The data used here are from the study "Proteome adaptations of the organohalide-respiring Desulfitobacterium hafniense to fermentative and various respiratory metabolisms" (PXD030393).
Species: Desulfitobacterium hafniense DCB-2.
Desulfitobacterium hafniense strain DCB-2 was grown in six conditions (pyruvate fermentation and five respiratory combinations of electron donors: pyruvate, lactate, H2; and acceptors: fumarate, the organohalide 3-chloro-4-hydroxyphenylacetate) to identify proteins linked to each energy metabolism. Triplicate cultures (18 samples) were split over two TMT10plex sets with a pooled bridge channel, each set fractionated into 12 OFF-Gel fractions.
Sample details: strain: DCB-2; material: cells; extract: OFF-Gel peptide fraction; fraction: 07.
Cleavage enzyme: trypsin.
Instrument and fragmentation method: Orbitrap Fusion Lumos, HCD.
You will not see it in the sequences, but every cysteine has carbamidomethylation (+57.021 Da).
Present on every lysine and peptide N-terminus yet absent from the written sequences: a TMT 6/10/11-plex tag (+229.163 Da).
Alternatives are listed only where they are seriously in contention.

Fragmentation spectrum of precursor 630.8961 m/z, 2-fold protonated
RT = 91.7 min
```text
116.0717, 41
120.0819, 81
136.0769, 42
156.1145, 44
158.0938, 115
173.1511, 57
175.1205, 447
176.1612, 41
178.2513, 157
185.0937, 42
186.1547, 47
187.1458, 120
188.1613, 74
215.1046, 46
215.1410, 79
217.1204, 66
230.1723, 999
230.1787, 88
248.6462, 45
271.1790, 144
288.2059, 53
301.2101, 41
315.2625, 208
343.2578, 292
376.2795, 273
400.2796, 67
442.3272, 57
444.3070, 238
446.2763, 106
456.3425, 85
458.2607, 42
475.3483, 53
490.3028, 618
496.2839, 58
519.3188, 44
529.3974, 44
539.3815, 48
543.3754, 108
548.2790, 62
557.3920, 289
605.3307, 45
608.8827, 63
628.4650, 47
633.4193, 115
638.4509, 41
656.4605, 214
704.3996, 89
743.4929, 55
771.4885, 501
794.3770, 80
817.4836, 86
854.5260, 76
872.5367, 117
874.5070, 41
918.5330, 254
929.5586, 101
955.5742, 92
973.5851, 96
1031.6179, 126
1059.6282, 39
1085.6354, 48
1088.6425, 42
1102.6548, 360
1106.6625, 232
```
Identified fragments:
230.1723,tag ion
490.3028,y4
771.4885,b5
175.1205,y1
343.2578,b1
557.3920,b3
918.5330,y8
444.3070,b2
656.4605,b4
315.2625,a1
271.1790,y2-17
187.1458,internal-TI-28
872.5367,b6
158.0938,y1-17
973.5851,b7
955.5742,b7-18
704.3996,y6
817.4836,y7
215.1410,internal-TI
854.5260,b6-18
288.2059,y2
539.3815,b3-18
628.4650,a4
215.1046,internal-VD
605.3307,y5
529.3974,a3
638.4509,b4-18
Proposed peptide: LTIVDTTLR (secure)
PTMs: only the fixed ones
Formula: C53[13C]4H102N13[15N]O17
Monoisotopic mass: 1259.7652 Da
Precursor error: +9.9 ppm
Bond coverage: 8 of 8
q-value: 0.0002
From protein: Homocitrate synthase (Dhaf_1522, B8FP49)
Protein positions: 6-14
Neutral mass: 1259.778 Da
Residues the ladder does not order: none
Further peaks fit a co-eluting peptide: IISISEGTQVGTVK/3 at m/z 630.72, with y1 376.2795, b2 456.3425, y2 475.3483, b3 543.3754, y4 633.4193, b5 743.4929, b7 929.5586